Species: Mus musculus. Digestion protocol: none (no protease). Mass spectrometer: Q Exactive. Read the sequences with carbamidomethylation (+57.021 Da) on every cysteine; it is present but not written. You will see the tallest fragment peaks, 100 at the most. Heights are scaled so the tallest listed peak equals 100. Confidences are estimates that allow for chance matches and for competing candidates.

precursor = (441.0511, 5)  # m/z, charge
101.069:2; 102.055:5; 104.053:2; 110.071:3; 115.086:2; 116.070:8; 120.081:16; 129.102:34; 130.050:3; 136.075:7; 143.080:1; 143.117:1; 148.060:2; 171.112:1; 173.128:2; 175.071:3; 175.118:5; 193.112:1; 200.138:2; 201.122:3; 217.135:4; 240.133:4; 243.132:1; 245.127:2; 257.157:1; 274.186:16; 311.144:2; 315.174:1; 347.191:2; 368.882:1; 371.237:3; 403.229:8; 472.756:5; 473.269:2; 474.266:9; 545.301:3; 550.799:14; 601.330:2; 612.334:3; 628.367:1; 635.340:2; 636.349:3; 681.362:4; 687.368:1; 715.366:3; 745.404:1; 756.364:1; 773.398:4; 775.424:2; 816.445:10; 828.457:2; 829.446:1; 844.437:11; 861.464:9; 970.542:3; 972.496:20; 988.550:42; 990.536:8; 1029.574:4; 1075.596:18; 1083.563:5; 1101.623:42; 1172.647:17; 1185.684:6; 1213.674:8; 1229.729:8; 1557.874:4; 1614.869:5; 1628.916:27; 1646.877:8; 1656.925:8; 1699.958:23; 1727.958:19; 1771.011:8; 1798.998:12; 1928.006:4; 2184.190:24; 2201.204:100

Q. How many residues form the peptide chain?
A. Residues: 19.

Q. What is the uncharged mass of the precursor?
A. 2200.219 Da = 5 × (m/z − 1.00728).

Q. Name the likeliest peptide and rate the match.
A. (+42.01)-AERRAFAQKISRTVAAEVR
How sure: confident
Other candidates: none in contention

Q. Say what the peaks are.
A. 175.118 y1, 274.186 y2, 403.229 y3, 474.266 y4, 545.301 y5, 988.550 y9, 1101.623 y10, 1229.729 y11, 773.398 b6, 844.437 b7, 972.496 b8, 550.799 b9^2+, 1213.674 b10, 1656.925 b14, 1727.958 b15, 1798.998 b16, 257.157 y2-17, 193.112 y3-18^2+, 970.542 y9-18, 1628.916 y15-18, 1083.563 b9-17, 745.404 a6, 816.445 a7, 1185.684 a10, 1699.958 a15, 1771.011 a16, 2201.204 prec, 115.086 int(AA-28), 143.080 int(AA), 143.117 int(VA-28), 171.112 int(VA), 173.128 int(IS-28), 201.122 int(IS), 101.069 imm Q, 102.055 imm E, 120.081 imm F

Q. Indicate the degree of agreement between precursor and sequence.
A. The theoretical m/z is 441.0511, which gives an error of +0.1 ppm.